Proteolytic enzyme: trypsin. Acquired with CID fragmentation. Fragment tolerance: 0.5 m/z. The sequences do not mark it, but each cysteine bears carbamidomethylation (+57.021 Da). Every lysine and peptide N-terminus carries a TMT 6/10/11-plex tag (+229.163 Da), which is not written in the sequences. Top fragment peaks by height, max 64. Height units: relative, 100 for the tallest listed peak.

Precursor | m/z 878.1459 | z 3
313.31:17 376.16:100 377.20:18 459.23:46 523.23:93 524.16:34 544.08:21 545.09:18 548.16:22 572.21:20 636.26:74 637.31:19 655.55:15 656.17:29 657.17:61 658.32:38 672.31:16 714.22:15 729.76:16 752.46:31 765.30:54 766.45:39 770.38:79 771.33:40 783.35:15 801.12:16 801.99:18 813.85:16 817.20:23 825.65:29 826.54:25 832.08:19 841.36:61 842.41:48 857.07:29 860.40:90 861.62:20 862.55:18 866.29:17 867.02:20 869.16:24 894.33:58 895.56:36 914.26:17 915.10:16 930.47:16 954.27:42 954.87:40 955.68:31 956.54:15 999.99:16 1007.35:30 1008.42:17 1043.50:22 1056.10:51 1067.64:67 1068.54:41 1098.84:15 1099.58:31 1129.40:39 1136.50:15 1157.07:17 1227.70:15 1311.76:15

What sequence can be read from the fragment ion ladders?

The 3+ precursor at m/z 878.1459 corresponds to a neutral mass of 2631.416 Da.

The y ions, taken from the C-terminus, build up from water plus a proton (19.018):
y1 376.16: +357.14 = K(+229.16)
y2 523.23: +147.07 = perhaps F, or M(+15.99)
y3 636.26: +113.03 = L/I
y4 765.30: +129.04 = E
y5 894.33: +129.03 = E
y6 1007.35: +113.02 = L/I
y7 1136.50: +129.15 = E
Intact peptide (MH+) less the final y ion: 1495.92 = a gap (residues unknown)

b ions read from the N-terminal end; the starting point is a proton (1.007):
b 544.08: +543.07 = maybe Q + W, after taking off the terminal +229.16; order not shown
b 657.17: +113.09 = L/I
b 770.38: +113.21 = L/I
b 841.36: +70.98 = A
b 1067.64: +226.28 = maybe E + P, or L/I + L/I; order not shown

Between the cleavages of b 1067.64 and y 1136.50, by the precursor mass: 429.29 = a gap (residues unknown)

These singly charged ions give only part of the sequence: [543.07]LLA[226.28][429.29]ELEEL[147.07]K. Mass does not tell L from I, so L stands for either.

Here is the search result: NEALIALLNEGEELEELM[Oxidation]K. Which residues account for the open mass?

- [TMT6plex]-NEA: calculated 543.286, observed 543.07
- LL: calculated 226.168, observed 226.28
- NEGE: calculated 429.150, observed 429.29
- M[Oxidation]: calculated 147.035, observed 147.07
Calculated mass 2631.408 Da; observed 2631.416 Da.

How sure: 99%
Fragment matches: 376.16: y1 | 377.20: y1 isotope | 523.23: y2 | 524.16: y2 isotope | 544.08: b3 | 636.26: y3 | 637.31: y3 isotope | 657.17: b4 | 765.30: y4 | 770.38: b5 | 771.33: b5 isotope | 783.35: y11++ | 813.85: b13++ | 841.36: b6 | 894.33: y5 | 1007.35: y6 | 1008.42: y6 isotope | 1067.64: b8 | 1068.54: b8 isotope | 1129.40: b18++ | 1136.50: y7